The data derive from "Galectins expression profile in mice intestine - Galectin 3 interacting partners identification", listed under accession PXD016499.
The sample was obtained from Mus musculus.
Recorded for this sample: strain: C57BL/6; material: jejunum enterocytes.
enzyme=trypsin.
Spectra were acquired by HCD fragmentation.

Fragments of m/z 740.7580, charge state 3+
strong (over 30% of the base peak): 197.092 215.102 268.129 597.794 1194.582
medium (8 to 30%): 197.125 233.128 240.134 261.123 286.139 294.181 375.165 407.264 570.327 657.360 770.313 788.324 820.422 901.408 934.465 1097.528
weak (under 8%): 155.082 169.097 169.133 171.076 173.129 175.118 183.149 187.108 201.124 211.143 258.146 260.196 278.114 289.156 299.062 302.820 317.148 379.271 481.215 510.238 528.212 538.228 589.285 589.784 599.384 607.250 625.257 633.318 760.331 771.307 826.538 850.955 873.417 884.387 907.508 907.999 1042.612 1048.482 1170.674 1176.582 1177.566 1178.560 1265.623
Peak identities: 294.181 b3, 407.264 b4, 907.999 b17-NH3 2+, 379.271 a4, 1042.612 y9, 850.955 y15 2+, 258.146 y2-H2O, 169.133 a2, 1170.674 y10, 826.538 y7
Ranked matches:
1. (+26.02)-IGPILDNSTLQSEVKPILEK (40%)